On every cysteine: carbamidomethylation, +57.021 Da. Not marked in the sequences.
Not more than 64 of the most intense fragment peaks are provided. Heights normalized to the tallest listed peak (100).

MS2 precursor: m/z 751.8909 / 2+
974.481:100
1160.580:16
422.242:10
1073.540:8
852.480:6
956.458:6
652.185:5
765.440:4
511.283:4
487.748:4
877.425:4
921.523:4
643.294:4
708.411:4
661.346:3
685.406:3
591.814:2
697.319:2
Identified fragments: 974.481 (y9); 1160.580 (y11); 1073.540 (y10); 956.458 (y9-H2O); 511.283 (b6-H2O); 487.748 (y9^2); 877.425 (y8); 643.294 (int(PSESLE)); 661.346 (y6)
Candidate: LSAASVPSESLENAK
Match confidence: high
PTMs: none | Calculated mass: 1501.7624 Da | Mass error: +3.2 ppm | Share of listed intensity explained: 79% | Cleavages seen: 5 of 14 | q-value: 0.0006 | Observed mass: 1501.767 Da | Order taken from the database: L1-A4, S8-E9, S10-K15

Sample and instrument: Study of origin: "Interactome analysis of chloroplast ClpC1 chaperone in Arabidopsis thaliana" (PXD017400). Biological source: Arabidopsis thaliana. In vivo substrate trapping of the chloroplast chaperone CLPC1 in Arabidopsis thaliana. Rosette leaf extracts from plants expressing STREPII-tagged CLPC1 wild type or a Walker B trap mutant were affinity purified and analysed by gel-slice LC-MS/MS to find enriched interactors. Sample conditions: material: rosette leaf, StrepTactin affinity eluate. Proteolytic enzyme: trypsin. Spectrometer: Q Exactive.